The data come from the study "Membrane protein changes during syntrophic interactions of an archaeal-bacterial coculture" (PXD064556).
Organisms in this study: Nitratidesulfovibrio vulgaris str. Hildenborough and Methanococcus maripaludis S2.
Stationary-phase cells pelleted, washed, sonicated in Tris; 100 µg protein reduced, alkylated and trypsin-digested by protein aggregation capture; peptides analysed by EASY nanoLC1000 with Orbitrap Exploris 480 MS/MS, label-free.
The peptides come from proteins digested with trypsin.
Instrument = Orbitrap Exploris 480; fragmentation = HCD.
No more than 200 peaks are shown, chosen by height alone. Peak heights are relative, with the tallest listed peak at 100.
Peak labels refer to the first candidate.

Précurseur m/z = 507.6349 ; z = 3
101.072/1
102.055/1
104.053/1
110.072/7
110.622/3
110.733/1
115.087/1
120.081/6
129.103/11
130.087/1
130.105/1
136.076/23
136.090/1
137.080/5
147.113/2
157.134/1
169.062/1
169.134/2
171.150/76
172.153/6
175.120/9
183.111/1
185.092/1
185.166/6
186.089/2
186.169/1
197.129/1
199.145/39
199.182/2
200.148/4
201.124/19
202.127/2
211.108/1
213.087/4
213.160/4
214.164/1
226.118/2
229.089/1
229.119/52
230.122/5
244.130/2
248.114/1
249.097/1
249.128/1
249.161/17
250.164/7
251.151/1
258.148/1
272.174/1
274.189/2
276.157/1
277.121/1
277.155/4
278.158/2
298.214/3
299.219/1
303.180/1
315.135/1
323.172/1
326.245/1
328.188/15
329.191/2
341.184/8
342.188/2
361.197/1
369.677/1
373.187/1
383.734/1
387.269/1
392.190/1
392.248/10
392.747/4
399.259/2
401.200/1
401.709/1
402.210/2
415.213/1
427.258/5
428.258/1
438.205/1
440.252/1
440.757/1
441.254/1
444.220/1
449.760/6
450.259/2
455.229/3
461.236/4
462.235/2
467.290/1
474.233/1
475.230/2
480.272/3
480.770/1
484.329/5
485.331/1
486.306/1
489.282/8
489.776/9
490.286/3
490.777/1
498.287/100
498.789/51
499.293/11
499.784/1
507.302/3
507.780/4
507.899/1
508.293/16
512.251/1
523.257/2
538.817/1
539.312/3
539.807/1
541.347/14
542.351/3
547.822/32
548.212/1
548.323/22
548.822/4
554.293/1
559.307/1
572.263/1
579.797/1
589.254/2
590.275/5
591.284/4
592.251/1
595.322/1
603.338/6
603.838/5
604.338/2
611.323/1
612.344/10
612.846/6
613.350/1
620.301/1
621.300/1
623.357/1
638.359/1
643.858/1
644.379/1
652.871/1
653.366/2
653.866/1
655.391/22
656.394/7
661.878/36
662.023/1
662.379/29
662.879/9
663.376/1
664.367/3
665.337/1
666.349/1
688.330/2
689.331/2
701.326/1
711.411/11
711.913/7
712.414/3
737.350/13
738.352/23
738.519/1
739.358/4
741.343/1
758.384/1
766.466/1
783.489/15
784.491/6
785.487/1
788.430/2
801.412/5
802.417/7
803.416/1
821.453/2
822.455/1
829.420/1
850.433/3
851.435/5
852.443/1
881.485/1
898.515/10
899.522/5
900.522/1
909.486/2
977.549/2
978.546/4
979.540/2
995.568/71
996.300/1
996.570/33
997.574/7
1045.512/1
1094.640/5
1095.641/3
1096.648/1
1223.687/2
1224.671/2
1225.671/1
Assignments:
175.120	y1
274.189	y2
387.269	y3
484.329	y4
541.347	y5
655.391	y6
783.489	y7
392.248	y7^2
898.515	y8
449.760	y8^2
995.568	y9
498.287	y9^2
1094.640	y10
547.822	y10^2
1223.687	y11
612.344	y11^2
661.878	y12^2
711.411	y13^2
199.145	b2
298.214	b3
427.258	b4
638.359	y6-NH3
766.466	y7-NH3
383.734	y7-NH3^2
881.485	y8-NH3
977.549	y9-H2O
978.546	y9-NH3
489.282	y9-H2O^2
489.776	y9-NH3^2
538.817	y10-H2O^2
539.312	y10-NH3^2
603.338	y11-H2O^2
652.871	y12-H2O^2
653.366	y12-NH3^2
171.150	a2
399.259	a4
169.134	int. VP-CO
185.092	int. PD-CO
185.166	int. IV-CO
197.129	int. VP
201.124	int. VE-CO
211.108	int. VE-H2O
213.087	int. PD
213.160	int. IV
229.119	int. VE
244.130	int. DK
328.188	int. VVE
341.184	int. PDK
440.252	int. VPDK
455.229	int. PDKN
512.251	int. PDKNG
102.055	Imm-E
172.153	a2 M+1
186.169	int. IV-CO M+1
200.148	b2 M+1
202.127	int. VE-CO M+1
214.164	int. IV M+1
230.122	int. VE M+1
299.219	b3 M+1
329.191	int. VVE M+1
342.188	int. PDK M+1
392.747	y7^2 M+1
428.258	b4 M+1
450.259	y8^2 M+1
485.331	y4 M+1
498.789	y9^2 M+1
499.293	y9^2 M+2
542.351	y5 M+1
548.323	y10^2 M+1
548.822	y10^2 M+2
603.838	y11-H2O^2 M+1
604.338	y11-H2O^2 M+2
612.846	y11^2 M+1
613.350	y11^2 M+2
653.866	y12-NH3^2 M+1
656.394	y6 M+1
662.379	y12^2 M+1
662.879	y12^2 M+2
663.376	y12^2 M+3
711.913	y13^2 M+1
712.414	y13^2 M+2
784.491	y7 M+1
785.487	y7 M+2
899.522	y8 M+1
900.522	y8 M+2
979.540	y9-NH3 M+1
996.570	y9 M+1
997.574	y9 M+2
1095.641	y10 M+1
1096.648	y10 M+2
Leading candidate: VVVEVPDKNGPIVR (prob. 99%)
Monoisotopic mass: 1519.8722 Da
Intensity explained: 76%
Bonds covered: 13 of 13
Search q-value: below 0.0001
Taxon: Methanococcus maripaludis
Precursor neutral mass: 1519.883 Da
Stretches of unproven order: none
Probable co-eluting peptide: YLFEGQEK/2 at m/z 507.25, with y1 147.113, y2 276.157, b2 277.155, y4 461.236, y6 737.350, b6 738.352, y7 850.433